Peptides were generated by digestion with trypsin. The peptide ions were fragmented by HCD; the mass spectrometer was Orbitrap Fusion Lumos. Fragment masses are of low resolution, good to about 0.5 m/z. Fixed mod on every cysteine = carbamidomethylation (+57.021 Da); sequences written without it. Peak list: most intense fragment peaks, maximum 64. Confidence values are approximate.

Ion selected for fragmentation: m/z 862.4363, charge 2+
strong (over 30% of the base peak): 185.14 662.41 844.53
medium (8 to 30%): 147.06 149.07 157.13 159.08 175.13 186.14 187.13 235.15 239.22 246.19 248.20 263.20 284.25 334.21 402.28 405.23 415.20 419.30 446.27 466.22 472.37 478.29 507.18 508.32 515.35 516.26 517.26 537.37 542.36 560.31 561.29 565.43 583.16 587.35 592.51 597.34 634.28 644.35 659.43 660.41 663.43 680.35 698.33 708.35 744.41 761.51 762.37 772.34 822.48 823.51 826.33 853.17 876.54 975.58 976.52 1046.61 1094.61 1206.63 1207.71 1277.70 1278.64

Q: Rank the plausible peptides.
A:
- IAVYACAVDVPSTETK | near certain

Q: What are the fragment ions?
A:
y1	147.06
y2	248.20
y4	478.29
y5	565.43
y6	662.41
y7	761.51
y8	876.54
y9	975.58
y10	1046.61
y11	1206.63
y12	1277.70
b2	185.14
b3	284.25
y6-H2O	644.35
y7-NH3	744.41
a2	157.13
a4	419.30
y6 M+1	663.43
y9 M+1	976.52
y11 M+1	1207.71
y12 M+1	1278.64

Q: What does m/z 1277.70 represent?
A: The ion at m/z 1277.70 is y12, corresponding to the last 12 residues (ACAVDVPSTETK), charge 1+.